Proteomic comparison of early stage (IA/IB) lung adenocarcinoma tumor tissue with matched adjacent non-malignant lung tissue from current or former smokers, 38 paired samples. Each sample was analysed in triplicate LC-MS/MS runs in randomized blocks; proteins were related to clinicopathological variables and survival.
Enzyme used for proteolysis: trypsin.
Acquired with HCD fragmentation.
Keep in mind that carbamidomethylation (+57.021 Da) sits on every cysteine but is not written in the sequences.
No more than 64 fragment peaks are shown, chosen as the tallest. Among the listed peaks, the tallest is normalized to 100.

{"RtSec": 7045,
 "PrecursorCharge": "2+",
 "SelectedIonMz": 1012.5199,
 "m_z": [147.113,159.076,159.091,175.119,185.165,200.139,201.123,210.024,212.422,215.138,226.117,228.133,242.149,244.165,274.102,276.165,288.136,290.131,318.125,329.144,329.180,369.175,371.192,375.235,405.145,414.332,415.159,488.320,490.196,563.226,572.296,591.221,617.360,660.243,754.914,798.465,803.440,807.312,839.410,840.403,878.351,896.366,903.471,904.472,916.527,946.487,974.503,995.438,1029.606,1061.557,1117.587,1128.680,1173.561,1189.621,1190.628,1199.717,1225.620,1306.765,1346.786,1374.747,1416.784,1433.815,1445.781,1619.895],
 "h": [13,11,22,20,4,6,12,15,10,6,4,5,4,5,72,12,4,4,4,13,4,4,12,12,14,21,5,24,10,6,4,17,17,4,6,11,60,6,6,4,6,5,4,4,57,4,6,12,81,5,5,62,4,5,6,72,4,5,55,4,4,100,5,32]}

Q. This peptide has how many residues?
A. Number of residues: 17.

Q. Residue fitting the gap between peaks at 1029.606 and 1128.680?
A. The peaks are 99.074 apart, matching valine (V) with residue mass 99.068.

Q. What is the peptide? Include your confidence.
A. SADMWSFAVLLWELVTR [confident]

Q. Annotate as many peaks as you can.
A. y1 = 175.119 | y2 = 276.165 | y3 = 375.235 | y4 = 488.320 | y5 = 617.360 | y6 = 803.440 | y7 = 916.527 | y8 = 1029.606 | y9 = 1128.680 | y10 = 1199.717 | y11 = 1346.786 | y12 = 1433.815 | y13 = 1619.895 | b2 = 159.076 | b3 = 274.102 | b4 = 405.145 | b5 = 591.221 | b8 = 896.366 | b9 = 995.438 | y12-17 = 1416.784 | b6-18 = 660.243 | b7-18 = 807.312 | b8-18 = 878.351 | a5 = 563.226 | int(VT) = 201.123 | int(MW-28) = 290.131 | int(MW) = 318.125 | immonium W = 159.091

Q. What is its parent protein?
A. Scaffold protein ILK (ILK, Q13418), residues 372 to 388.

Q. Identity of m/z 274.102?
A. The signal at m/z 274.102 is annotated b3: the first 3 residues (SAD), charge 1+.

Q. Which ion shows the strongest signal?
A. m/z 1433.815 corresponds to y12, i.e. the last 12 residues (SFAVLLWELVTR), charge 1+.